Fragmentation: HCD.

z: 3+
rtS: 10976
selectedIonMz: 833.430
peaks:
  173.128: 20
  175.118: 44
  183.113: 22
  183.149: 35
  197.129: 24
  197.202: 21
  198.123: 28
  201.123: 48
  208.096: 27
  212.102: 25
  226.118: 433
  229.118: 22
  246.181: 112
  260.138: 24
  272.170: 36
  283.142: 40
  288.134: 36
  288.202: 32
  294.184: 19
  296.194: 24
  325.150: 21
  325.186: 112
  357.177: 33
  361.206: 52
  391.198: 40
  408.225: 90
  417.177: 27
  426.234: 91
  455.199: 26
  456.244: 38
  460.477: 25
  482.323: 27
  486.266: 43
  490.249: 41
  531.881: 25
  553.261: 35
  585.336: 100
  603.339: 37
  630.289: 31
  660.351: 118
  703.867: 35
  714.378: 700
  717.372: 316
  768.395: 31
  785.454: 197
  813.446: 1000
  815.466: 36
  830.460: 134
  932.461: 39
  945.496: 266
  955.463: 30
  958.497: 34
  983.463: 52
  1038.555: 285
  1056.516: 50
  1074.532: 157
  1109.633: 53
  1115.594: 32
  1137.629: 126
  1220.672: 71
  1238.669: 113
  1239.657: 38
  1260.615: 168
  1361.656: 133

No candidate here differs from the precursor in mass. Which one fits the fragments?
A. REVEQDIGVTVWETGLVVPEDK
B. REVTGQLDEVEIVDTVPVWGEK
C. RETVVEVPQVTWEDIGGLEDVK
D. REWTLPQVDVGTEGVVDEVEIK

It's C: RETVVEVPQVTWEDIGGLEDVK. How many b and y ions does each candidate match? 0 for A, 1 for B, 18 for C and 1 for D.

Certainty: 0.99
Annotation: y2 at 246.181; y3 at 361.206; y4 at 490.249; y5 at 603.339; y6 at 660.351; y7 at 717.372; y8 at 830.460; y9 at 945.496; y10 at 1074.532; y11 at 1260.615; y12 at 1361.656; b4 at 486.266; b5 at 585.336; b6 at 714.378; b7 at 813.446; b9 at 1038.555; b10 at 1137.629; b11 at 1238.669; y10-H2O at 1056.516; b11-H2O at 1220.672; b12-H2O++ at 703.867; b13-H2O++ at 768.395; a7 at 785.454; a10 at 1109.633; internal TV-CO at 173.128; internal TV-H2O at 183.113; internal VP at 197.129; internal PQ-CO at 198.123; internal TV at 201.123; internal PQ at 226.118; internal VE at 229.118; internal TW-CO at 260.138; internal TW at 288.134; internal VPQ at 325.186; internal GGLE at 357.177; internal TWE at 417.177; internal PQVT at 426.234